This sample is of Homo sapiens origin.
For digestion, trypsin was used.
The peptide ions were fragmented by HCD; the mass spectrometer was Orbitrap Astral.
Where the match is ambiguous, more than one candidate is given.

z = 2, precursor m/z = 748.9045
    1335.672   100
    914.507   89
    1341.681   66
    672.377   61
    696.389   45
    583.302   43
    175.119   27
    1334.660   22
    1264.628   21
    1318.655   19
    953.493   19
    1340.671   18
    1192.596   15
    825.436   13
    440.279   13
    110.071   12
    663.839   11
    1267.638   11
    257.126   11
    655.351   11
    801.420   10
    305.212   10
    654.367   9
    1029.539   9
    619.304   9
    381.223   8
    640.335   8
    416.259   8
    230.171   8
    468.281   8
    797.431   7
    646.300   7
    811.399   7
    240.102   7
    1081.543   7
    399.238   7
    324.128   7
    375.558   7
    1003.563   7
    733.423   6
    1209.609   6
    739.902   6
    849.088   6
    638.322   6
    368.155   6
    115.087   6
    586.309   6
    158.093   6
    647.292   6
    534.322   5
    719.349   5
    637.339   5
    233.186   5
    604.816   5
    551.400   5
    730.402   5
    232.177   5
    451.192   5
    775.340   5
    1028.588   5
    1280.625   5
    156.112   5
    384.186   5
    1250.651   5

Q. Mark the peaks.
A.
y1	175.119
y3	416.259
y5	672.377
y6	801.420
y7	914.507
y8	1029.539
b1	468.281
b2	583.302
b3	696.389
b4	825.436
b5	953.493
b6	1081.543
b7	1209.609
y1-17	158.093
y3-17	399.238
y5-17	655.351
b7-17	1192.596
a1	440.279
p-18^2	739.902
int QQ	257.126
tag ion	305.212

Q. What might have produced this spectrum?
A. [TMTpro]-YDIEQQQIR
Estimated confidence: 99%
Other candidates: none

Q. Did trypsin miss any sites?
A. No site was missed.

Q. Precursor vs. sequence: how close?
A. Theoretical m/z 748.9050; mass error -0.7 ppm.

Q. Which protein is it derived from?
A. Lambda-crystallin homolog (CRYL1, Q9Y2S2), residues 35 to 43.